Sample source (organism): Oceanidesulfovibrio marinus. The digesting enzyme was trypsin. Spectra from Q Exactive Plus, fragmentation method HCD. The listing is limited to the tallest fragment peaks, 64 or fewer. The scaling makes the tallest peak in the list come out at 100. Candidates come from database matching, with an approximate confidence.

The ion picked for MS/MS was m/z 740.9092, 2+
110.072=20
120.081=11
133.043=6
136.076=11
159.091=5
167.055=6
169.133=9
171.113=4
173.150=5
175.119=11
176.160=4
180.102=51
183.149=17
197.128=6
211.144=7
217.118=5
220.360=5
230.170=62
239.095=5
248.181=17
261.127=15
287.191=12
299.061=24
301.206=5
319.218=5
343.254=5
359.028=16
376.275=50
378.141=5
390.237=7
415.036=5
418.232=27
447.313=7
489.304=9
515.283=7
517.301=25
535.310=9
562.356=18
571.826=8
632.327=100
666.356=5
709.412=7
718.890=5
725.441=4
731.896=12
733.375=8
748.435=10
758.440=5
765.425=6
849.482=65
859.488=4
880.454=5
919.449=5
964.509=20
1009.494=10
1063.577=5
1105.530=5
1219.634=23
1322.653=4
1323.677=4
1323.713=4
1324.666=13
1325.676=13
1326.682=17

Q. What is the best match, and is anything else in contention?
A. [+229.1629]-GMVN[+0.9840]TWWK[+229.1629]
Estimated confidence: 0.99
Next best: none found

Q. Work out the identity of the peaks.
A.
159.091: imm W
230.170: whole tag
287.191: b1
376.275: y1
390.237: a2
418.232: b2
489.304: a3
517.301: b3
562.356: y2
632.327: b4
731.896: precursor-H2O^2
733.375: b5
748.435: y3
849.482: y4
919.449: b6
964.509: y5
1063.577: y6
1105.530: b7

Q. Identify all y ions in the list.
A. y1, y2, y3, y4, y5 and y6.